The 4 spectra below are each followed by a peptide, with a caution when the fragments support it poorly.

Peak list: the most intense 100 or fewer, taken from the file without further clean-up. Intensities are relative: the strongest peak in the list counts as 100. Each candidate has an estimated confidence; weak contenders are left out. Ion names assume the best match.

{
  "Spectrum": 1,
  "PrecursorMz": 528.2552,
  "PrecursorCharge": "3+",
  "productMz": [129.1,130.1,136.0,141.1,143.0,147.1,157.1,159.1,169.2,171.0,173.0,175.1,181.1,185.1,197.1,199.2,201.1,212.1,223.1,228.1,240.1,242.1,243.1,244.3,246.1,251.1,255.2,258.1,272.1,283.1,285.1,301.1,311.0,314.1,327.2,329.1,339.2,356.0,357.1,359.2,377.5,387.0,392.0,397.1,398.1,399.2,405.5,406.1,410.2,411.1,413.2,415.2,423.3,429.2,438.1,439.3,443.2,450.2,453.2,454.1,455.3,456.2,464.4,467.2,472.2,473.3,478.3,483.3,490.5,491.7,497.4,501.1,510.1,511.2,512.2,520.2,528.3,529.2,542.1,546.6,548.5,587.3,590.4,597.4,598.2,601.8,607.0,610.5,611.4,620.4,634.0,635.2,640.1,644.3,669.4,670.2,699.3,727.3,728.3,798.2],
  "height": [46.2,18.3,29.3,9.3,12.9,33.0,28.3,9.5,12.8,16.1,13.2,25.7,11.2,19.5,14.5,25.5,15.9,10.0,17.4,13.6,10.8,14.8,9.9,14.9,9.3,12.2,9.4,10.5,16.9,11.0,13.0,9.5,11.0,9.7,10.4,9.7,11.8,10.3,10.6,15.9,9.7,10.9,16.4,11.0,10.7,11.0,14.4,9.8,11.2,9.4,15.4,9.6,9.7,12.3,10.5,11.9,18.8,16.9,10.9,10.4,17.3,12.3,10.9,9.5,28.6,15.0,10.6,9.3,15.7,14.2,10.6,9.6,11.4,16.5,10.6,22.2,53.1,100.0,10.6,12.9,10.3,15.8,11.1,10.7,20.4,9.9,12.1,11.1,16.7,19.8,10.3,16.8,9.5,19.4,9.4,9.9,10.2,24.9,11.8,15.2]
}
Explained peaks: -
Top hit: no reliable match

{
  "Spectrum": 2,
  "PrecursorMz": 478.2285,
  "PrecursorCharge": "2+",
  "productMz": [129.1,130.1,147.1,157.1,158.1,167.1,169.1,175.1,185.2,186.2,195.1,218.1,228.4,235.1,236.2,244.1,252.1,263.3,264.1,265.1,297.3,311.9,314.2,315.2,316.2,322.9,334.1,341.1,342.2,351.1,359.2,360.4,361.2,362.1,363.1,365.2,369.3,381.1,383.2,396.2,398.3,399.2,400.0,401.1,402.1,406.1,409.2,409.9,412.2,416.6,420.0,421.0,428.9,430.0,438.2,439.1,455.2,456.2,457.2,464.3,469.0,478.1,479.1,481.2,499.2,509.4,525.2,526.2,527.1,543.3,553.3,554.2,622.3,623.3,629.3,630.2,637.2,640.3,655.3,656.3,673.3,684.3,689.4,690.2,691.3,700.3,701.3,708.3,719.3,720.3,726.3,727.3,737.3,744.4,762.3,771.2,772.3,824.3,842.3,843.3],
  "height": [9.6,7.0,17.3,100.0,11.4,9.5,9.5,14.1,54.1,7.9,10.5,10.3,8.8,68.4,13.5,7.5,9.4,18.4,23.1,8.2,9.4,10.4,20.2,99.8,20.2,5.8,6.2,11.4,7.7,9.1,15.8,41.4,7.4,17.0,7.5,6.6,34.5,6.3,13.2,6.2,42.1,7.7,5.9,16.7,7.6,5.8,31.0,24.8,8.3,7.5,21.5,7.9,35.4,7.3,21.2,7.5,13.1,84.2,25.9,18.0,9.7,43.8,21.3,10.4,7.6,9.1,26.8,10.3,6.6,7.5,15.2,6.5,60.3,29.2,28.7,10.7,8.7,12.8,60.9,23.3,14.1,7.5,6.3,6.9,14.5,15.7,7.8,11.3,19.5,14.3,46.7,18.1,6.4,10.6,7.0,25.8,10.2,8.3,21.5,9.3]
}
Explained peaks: 147.1 (y1 +K), 218.1 (y2 +A), 315.2 (y3 +P), 684.3 (y6 +S[Phospho]TT), 771.2 (y7 +S), 842.3 (y8 +A), 185.2 (b2 +IA), 129.1 (y1-H2O), 297.3 (y3-H2O), 499.2 (y5-H2O), 673.3 (y7-H3PO4), 744.4 (y8-H3PO4), 167.1 (b2-H2O), 341.1 (b4-H3PO4), 543.3 (b6-H3PO4), 640.3 (b7-H3PO4), 157.1 (a2), 244.1 (a3), 428.9 (prec-H3PO4++), 772.3 (y7 iso1), 843.3 (y8 iso1)
Top hit: IASS[Phospho]TTPAK
Probability correct: 45%
Not ruled out: IASSTT[Phospho]PAK - 25%; IASST[Phospho]TPAK - 15%; IAS[Phospho]STTPAK - 15%
Protein's organism: Mus musculus

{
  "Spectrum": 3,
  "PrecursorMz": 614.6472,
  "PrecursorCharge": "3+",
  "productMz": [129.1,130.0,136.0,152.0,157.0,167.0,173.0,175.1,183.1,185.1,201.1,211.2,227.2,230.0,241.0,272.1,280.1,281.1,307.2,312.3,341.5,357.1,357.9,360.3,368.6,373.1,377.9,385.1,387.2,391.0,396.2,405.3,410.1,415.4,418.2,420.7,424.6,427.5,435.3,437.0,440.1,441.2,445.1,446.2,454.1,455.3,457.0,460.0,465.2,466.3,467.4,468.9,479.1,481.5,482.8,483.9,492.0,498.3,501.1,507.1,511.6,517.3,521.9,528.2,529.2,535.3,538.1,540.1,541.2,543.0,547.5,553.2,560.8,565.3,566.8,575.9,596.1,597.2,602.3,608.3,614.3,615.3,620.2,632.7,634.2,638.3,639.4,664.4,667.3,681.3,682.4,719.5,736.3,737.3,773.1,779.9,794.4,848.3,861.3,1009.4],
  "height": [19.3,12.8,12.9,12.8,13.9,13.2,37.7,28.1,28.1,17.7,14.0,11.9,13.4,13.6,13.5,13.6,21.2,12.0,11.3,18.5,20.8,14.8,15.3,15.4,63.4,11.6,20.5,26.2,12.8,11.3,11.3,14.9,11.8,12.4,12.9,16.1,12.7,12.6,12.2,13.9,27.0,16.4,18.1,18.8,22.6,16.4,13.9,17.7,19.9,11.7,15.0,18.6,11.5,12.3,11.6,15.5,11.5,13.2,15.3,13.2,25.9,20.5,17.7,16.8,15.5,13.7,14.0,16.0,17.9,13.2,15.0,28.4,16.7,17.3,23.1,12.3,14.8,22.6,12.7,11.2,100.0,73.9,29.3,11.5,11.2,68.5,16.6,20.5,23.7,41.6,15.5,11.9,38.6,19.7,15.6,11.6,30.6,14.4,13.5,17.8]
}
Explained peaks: 175.1 (y1 +R), 440.1 (y3 +QH), 553.2 (y4 +I), 681.3 (y5 +Q), 794.4 (y6 +I), 1009.4 (y8 +SQ), 773.1 (y13++), 201.1 (b2 +SI), 667.3 (y12-H3PO4++), 280.1 (b3-H2O), 368.6 (b8-H3PO4++), 173.0 (a2), 682.4 (y5 iso1)
Top hit: SIPIS[Phospho]PSASQIQIQHR
Probability correct: 80%
Not ruled out: SIPISPS[Phospho]ASQIQIQHR - 15%
Protein's organism: Mus musculus

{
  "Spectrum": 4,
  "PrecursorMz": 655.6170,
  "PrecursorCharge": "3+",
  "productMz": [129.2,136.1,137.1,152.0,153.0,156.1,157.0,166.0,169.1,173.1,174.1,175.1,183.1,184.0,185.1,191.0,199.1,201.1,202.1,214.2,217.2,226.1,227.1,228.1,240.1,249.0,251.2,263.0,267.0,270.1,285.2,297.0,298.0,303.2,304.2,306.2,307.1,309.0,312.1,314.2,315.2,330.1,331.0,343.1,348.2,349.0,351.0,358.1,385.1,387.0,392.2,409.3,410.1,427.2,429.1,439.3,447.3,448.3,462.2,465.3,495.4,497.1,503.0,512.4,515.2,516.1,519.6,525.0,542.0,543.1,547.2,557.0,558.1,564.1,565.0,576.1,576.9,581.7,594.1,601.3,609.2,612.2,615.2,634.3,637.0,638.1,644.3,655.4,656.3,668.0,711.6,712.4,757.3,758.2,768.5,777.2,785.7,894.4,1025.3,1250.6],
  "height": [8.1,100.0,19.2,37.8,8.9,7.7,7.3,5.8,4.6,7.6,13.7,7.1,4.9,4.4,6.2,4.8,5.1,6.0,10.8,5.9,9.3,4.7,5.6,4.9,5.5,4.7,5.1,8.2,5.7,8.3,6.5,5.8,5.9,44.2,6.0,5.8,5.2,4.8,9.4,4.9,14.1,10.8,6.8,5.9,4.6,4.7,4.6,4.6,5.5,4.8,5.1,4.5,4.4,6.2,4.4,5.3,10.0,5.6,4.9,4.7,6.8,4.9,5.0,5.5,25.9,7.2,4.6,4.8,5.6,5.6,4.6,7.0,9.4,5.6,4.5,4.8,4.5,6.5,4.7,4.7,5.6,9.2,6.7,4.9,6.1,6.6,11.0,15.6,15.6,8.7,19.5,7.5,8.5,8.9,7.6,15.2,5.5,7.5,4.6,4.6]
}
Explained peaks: 303.2 (y2 +QR), 152.0 (y2++), 644.3 (y5 +EPD), 757.3 (y6 +L), 894.4 (y7 +H), 512.4 (y8++ +E), 202.1 (b2 +NS), 315.2 (b3 +L), 285.2 (y2-H2O), 668.0 (y11-H3PO4++), 711.6 (y12-H3PO4++), 185.1 (b2-NH3), 174.1 (a2), 515.2 (y4 or b5-H2O)
Top hit: NSLMSLS[Phospho]EEHLEPDQR
Probability correct: 90%
Not ruled out: NSLMS[Phospho]LSEEHLEPDQR - 10%
Mods: phosphorylation on S7
Mass error: -2.8 ppm
Protein's organism: Mus musculus
Order taken from the database: N1-S2, M4-E8, E12-D14, Q15-R16

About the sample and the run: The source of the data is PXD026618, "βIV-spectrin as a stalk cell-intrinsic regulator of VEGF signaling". Source organism: Mus musculus. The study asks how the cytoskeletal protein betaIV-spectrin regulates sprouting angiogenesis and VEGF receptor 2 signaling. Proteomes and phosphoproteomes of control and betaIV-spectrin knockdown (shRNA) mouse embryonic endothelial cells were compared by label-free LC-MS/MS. Cell lysates in-gel digested with trypsin or in-solution digested with sequential TiO2/Fe-NTA phosphopeptide enrichment (n=3 per group); nanoLC-ESI-MS/MS positive mode on Orbitrap Fusion Lumos; Mascot/Scaffold search, Progenesis label-free quantification. The instrument used was Orbitrap Fusion Lumos. Fragment masses are of low resolution, good to about 0.5 m/z.